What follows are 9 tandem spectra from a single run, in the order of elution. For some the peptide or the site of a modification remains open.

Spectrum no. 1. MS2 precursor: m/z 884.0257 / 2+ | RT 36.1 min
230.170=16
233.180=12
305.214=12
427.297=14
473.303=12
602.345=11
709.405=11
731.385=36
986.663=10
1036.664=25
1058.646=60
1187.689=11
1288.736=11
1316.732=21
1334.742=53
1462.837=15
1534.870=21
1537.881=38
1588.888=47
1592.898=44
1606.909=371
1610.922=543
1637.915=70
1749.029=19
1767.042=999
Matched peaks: 602.345 y2, 731.385 y3, 1036.664 b4, 1316.732 b6, 1288.736 a6, 1767.042 prec, 305.214 cleaved tag
Best hit: (tmtpro)-ALK(tmtpro)DEEK(tmtpro) and a sodium ion in place of a proton (+21.982 Da), position not fixed by the fragments
Reliability: low
Observed mass: 1766.037 Da

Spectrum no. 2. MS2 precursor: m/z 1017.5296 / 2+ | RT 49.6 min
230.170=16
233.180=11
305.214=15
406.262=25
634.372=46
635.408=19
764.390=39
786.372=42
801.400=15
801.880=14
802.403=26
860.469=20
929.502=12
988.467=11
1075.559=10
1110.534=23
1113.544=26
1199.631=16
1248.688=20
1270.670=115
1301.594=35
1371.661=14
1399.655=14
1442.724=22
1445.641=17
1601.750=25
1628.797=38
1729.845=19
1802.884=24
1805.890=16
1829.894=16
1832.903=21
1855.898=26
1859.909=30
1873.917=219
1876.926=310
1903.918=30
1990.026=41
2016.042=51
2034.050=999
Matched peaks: no assignments
Best hit: unidentified
Observed mass: 2033.045 Da

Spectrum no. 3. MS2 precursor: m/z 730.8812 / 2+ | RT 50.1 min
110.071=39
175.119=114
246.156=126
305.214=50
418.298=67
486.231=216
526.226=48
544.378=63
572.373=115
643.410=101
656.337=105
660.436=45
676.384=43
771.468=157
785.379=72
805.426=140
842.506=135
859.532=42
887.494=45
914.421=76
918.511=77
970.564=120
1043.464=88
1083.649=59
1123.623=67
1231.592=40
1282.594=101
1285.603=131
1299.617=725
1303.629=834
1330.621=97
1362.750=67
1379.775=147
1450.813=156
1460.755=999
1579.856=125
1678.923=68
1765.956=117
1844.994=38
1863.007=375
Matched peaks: 175.119 y1, 246.156 y2, 486.231 y4, 656.337 y6, 785.379 y7, 914.421 y8, 1043.464 y9, 418.298 b1, 676.384 b3, 805.426 b4, 918.511 b5, 526.226 y5-NH3, 1460.755 prec, 305.214 cleaved tag
Best hit: (tmtpro)-IEEELGE(-h2o)EAR
Reliability: low
Other possibilities: (tmtpro)-IEEELGEE(-h2o)AR (low)
Too few site-determining ions to place the modification firmly.
Observed mass: 1459.748 Da

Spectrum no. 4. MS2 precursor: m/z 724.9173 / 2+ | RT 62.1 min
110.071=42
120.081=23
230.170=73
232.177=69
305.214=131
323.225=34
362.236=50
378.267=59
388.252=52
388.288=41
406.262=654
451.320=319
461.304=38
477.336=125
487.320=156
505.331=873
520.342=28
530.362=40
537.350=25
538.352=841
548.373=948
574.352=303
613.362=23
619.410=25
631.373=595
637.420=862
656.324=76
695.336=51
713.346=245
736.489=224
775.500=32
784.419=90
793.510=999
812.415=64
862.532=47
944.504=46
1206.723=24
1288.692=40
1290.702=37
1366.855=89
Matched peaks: 451.320 y1, 538.352 y2, 637.420 y3, 736.489 y4, 793.510 y5, 944.504 y6, 406.262 b1, 505.331 b2, 656.324 b3, 713.346 b4, 812.415 b5, 520.342 y2-H2O, 619.410 y3-H2O, 775.500 y5-H2O, 388.252 y5-H2O++, 487.320 b2-H2O, 695.336 b4-H2O, 378.267 a1, 477.336 a2, 784.419 a5, 305.214 cleaved tag
Best hit: (tmtpro)-TVC(triox)GVVSK(tmtpro)
Reliability: fairly high
Formula: C49[13C]14H111N11[15N]4O20S
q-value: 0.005
Observed mass: 1447.820 Da
Order not shown by the fragments: none

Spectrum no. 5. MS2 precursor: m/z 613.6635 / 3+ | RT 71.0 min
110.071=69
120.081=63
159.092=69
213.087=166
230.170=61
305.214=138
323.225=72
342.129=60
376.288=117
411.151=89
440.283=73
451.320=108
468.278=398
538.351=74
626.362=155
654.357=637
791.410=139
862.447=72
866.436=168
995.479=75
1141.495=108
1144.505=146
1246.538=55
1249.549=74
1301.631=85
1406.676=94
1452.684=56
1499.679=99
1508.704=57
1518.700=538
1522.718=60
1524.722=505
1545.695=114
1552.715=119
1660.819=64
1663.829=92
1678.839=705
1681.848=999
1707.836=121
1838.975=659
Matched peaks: no assignments
Best hit: unidentified
Observed mass: 1837.969 Da

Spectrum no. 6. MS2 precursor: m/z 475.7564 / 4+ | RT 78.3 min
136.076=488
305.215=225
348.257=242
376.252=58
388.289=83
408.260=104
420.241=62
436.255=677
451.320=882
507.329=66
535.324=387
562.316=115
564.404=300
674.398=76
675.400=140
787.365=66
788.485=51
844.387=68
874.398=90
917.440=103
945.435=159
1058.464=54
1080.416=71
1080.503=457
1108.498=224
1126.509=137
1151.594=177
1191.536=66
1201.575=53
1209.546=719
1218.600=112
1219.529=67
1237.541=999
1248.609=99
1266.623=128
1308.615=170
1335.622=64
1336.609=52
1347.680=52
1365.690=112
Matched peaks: 451.320 y1, 564.404 y2, 1266.623 y8, 1365.690 y9, 436.255 b1, 535.324 b2, 787.365 b4, 874.398 b5, 945.435 b6, 1108.498 b7, 1237.541 b8, 1336.609 b9, 1248.609 y8-H2O, 1347.680 y9-H2O, 1219.529 b8-H2O, 408.260 a1, 507.329 a2, 917.440 a6, 1080.503 a7, 1209.546 a8, 1308.615 a9, 136.076 Imm-Y, 305.215 cleaved tag
Best hit: (tmtpro)-MVVDSAYEVIK(tmtpro), carrying a calcium ion in place of two protons (+37.947 Da) at an undetermined site
Reliability: fairly high
Observed mass: 1898.996 Da

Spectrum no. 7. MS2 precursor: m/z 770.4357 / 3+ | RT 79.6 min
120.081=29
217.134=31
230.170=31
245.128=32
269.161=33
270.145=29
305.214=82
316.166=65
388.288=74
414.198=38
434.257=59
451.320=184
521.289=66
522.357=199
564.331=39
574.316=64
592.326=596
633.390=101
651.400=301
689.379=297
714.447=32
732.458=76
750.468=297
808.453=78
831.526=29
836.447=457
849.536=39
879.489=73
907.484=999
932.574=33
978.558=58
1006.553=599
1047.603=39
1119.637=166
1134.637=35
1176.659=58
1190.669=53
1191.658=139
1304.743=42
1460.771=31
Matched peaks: 451.320 y1, 522.357 y2, 651.400 y3, 750.468 y4, 849.536 y5, 932.574 y6, 1190.669 y9, 434.257 b1, 521.289 b2, 592.326 b3, 689.379 b4, 836.447 b5, 907.484 b6, 1006.553 b7, 1119.637 b8, 1176.659 b9, 1460.771 b12, 633.390 y3-H2O, 732.458 y4-H2O, 831.526 y5-H2O, 574.316 b3-H2O, 564.331 a3, 808.453 a5, 879.489 a6, 978.558 a7, 217.134 int(PF-CO), 245.128 int(PF), 316.166 int(APF), 120.081 Imm-F, 305.214 cleaved tag
Best hit: (tmtpro)-ESAPFAVIGSNT(-h2o)VVEAK(tmtpro)
Reliability: low
Other possibilities: (tmtpro)-ESAPFAVIGS(-h2o)NTVVEAK(tmtpro) (low)
Too few site-determining ions to place the modification firmly.
Observed mass: 2308.285 Da

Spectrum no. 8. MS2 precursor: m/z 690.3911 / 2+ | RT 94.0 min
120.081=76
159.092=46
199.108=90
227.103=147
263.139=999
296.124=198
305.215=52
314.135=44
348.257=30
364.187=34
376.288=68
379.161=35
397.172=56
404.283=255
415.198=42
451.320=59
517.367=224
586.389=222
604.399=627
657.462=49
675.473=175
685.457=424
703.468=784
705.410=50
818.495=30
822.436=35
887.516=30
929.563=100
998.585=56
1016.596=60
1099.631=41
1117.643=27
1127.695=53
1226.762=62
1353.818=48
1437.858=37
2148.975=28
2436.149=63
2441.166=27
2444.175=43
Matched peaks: 263.139 y2, 364.187 y3, 404.283 b1, 517.367 b2, 604.399 b3, 703.468 b4, 929.563 b6, 1016.596 b7, 1117.643 b8, 586.389 b3-H2O, 685.457 b4-H2O, 998.585 b7-H2O, 1099.631 b8-H2O, 376.288 a1, 675.473 a4, 199.108 int(TP), 227.103 int(PE), 296.124 int(PES-H2O), 314.135 int(PES), 120.081 Imm-F, 305.215 cleaved tag
Best hit: (tmtpro)-VLSVPESTPF
Reliability: high
Formula: C58[13C]7H103N11[15N]2O19
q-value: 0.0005
Observed mass: 1378.768 Da
Order not shown by the fragments: P5-E6, P9-F10

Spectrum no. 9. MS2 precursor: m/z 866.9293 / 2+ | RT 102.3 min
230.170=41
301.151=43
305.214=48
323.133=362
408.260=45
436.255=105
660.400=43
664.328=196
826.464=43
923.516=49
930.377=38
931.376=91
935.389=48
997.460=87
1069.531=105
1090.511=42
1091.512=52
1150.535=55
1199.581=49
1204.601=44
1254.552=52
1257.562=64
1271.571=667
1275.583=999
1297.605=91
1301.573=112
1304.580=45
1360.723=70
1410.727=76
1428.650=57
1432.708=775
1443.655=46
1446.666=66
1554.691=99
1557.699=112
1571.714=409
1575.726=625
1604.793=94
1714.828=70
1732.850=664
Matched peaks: 301.151 y3, 664.328 y6, 1150.535 y11, 1297.605 y12, 436.255 b1, 1069.531 b7, 1432.708 b10, 408.260 a1, 1732.850 prec, 305.214 cleaved tag
Best hit: (tmtpro)-MFGSNLDLLDPGQ with a sodium ion in place of a proton (+21.982 Da); the site is not settled
Reliability: very low
Observed mass: 1731.844 Da

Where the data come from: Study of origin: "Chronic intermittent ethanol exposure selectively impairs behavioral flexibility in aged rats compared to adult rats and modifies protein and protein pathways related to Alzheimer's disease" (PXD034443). The origin of the sample is Rattus norvegicus. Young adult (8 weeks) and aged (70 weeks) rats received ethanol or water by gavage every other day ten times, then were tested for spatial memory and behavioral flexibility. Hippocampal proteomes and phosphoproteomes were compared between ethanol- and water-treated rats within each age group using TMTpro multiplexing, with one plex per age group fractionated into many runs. Recorded for this sample: material: hippocampus; time: aged (70 weeks old at start); tmt mix: ethanol gavage and water gavage rats; fraction: 4. Proteolysis: trypsin. Spectra were acquired on Q Exactive HF.